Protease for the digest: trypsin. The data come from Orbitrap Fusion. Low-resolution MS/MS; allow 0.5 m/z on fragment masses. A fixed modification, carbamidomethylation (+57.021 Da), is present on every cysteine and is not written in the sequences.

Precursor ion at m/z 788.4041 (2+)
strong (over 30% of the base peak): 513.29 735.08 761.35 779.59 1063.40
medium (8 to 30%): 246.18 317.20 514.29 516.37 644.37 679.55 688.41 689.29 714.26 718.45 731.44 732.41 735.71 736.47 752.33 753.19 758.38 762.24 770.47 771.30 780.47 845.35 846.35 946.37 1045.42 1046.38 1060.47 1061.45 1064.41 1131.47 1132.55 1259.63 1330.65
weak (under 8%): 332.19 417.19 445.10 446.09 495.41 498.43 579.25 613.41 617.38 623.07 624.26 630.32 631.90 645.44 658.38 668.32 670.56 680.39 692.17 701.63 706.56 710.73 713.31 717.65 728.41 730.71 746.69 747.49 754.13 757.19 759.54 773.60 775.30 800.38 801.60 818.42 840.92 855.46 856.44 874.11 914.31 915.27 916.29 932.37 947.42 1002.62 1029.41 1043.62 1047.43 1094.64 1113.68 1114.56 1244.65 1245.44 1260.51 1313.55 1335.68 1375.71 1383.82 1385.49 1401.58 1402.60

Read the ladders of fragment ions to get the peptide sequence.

Neutral mass 1574.794 Da (precursor m/z 788.4041, 2+).

y ladder, read from the C-terminal end, beginning with water plus a proton (19.018):
y2 246.18: +227.16 = a gap, perhaps A + R, or K/Q + V, or L/I + N
y3 317.20: +71.02 = A
y5 513.29: +196.09 = a gap, perhaps P + V
y6 644.37: +131.08 = M
y7 758.38: +114.01 = N
y8 845.35: +86.97 = S
y9 946.37: +101.02 = T
y10 1060.47: +114.10 = N
y11 1131.47: +71.00 = A
y12 1244.65: +113.18 = L/I
y13 1375.71: +131.06 = M
From the final y ion to the full peptide (MH+): 200.09 = a gap, perhaps A + E, or L/I + S, or T + V

Beginning at a proton (1.007), read the b ions from the N-terminus:
b(n) 332.19: +331.18 = an open gap
b(n) 516.37: +184.18 = a gap, perhaps A + L/I, or P + S
b(n) 630.32: +113.95 = N
b(n) 731.44: +101.12 = T
b(n) 818.42: +86.98 = S
b(n) 932.37: +113.95 = N
b(n) 1063.40: +131.03 = M
b(n) 1259.63: +196.23 = a gap, perhaps P + V
b(n) 1330.65: +71.02 = A
b(n) 1401.58: +70.93 = A
Gap between the last b ion and the whole peptide (MH+, less water): 156.21 = R

So far the sequence reads <200.09>MLANTSNM<196.23>AAR, with masses in place of the unread parts. I and L are not distinguished.

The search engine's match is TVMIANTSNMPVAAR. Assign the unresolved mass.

200.09 = TV (calculated 200.116)
196.23 = PV (calculated 196.121)
Its calculated mass is 1574.791 Da, and the precursor gives 1574.794.

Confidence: high
Annotated peaks: 246.18 is y2, 317.20 is y3, 332.19 is b3, 417.19 is a4, 513.29 is y5, 514.29 is y5 iso1, 516.37 is b5, 613.41 is b6-NH3, 630.32 is b6, 644.37 is y6, 645.44 is y6 iso1, 679.55 is y13-H2O(2+), 688.41 is y13(2+), 713.31 is b7-H2O, 714.26 is b7-NH3, 731.44 is b7, 758.38 is y7, 759.54 is y7 iso1, 779.59 is precursor-H2O(2+), 800.38 is b8-H2O, 818.42 is b8, 845.35 is y8, 846.35 is y8 iso1, 932.37 is b9, 946.37 is y9, 947.42 is y9 iso1, 1045.42 is b10-H2O, 1046.38 is b10-NH3, 1047.43 is b10-NH3 iso1, 1060.47 is y10, 1061.45 is y10 iso1, 1063.40 is b10, 1064.41 is b10 iso1, 1131.47 is y11, 1132.55 is y11 iso1, 1244.65 is y12, 1259.63 is b12, 1260.51 is b12 iso1, 1313.55 is b13-NH3, 1330.65 is b13, 1375.71 is y13, 1401.58 is b14, 1402.60 is b14 iso1